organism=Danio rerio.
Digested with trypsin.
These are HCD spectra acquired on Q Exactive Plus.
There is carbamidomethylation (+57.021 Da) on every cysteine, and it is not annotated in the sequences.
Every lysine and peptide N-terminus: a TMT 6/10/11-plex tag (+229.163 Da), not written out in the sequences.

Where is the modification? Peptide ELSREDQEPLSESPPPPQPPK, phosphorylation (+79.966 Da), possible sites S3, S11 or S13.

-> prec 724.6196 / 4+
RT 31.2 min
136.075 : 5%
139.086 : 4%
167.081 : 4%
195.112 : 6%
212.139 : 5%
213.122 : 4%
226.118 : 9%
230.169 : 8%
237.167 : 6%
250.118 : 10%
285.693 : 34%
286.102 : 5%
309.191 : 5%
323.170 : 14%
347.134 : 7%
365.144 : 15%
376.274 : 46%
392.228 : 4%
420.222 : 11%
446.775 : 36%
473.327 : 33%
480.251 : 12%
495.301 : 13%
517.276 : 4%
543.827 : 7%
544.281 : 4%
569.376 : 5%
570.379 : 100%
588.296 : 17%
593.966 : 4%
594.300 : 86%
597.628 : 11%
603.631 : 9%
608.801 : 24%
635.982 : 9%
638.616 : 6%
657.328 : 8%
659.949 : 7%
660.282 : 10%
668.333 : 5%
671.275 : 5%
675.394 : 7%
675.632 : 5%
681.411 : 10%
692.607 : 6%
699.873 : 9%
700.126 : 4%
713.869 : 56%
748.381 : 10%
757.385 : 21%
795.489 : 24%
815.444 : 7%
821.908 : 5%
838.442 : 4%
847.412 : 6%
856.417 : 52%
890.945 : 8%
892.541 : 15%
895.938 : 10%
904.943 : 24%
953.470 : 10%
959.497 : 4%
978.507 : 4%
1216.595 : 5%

Putting the modification on S13 matches b11(2+) at 757.385 and b12(2+) at 821.908; putting it on S11 does not. When tested against b8(2+) at 608.801, b10(2+) at 713.869 and b11(2+) at 757.385, the placement at S13 holds and the placement at S3 does not. The residue carrying it is S13: ELSREDQEPLSES(ph)PPPPQPPK.

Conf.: 98%
Peak labels:
- internal PP, 195.112
- internal PQ, 226.118
- tag ion, 230.169
- y2(2+), 237.167
- y3(2+), 285.693
- internal PPQ, 323.170
- y1, 376.274
- internal PPPQ, 420.222
- y6(2+), 446.775
- y2, 473.327
- b6(2+), 480.251
- y7(2+), 495.301
- internal PPPPQ, 517.276
- y8(2+), 543.827
- b7(2+), 544.281
- y3, 570.379
- b8(2+), 608.801
- b9(2+), 657.328
- y4-NH3, 681.411
- precursor-H3PO4(4+), 700.126
- b10(2+), 713.869
- b11-H2O(2+), 748.381
- b11(2+), 757.385
- y5, 795.489
- b12(2+), 821.908
- b13-H3PO4(2+), 856.417
- y6, 892.541
- y14(2+), 904.943
- b15-H3PO4(2+), 953.470
- b6, 959.497
- b8, 1216.595